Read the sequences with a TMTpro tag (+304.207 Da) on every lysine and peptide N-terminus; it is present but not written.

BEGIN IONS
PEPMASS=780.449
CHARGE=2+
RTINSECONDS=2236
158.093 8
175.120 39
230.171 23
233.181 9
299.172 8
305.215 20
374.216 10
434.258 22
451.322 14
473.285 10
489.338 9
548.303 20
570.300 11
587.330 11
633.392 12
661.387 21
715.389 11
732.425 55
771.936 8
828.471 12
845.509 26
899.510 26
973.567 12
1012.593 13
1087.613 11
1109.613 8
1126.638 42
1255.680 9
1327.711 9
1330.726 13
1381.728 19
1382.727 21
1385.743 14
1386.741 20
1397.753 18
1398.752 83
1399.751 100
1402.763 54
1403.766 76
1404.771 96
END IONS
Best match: ENLALQNVQAR 99%
PTMs: only the fixed ones | Backbone bonds with an ion: 9 of 10 | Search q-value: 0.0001 | Neutral mass: 1558.883 Da | Order not shown by the fragments: Q9-A10
Peak annotations: 158.093: y1-17; 175.120: y1; 299.172: int NLA; 305.215: tag ion; 374.216: y3; 434.258: b1; 473.285: y4; 548.303: b2; 570.300: y5-17; 587.330: y5; 633.392: a3; 661.387: b3; 715.389: y6; 732.425: b4; 771.936: precursor-17^2; 828.471: y7; 845.509: b5; 899.510: y8; 973.567: b6; 1012.593: y9; 1087.613: b7; 1109.613: y10-17; 1126.638: y10

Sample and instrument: Sample: Mus musculus. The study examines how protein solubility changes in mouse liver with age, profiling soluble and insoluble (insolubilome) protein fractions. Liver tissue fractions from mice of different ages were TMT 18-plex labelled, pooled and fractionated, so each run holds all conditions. Liver fractions run on short gels, in-gel trypsin digestion, TMT 18-plex labelling, pooled, basic pH reverse-phase offline fractionation, nano C18 acidic LC-MS/MS (90 min) in data-dependent HCD mode. Experimental condition: run type: fraction series; material: liver; fraction: 31. The protein sample was treated with trypsin for digestion. Run on Orbitrap Exploris 480, fragmented with HCD.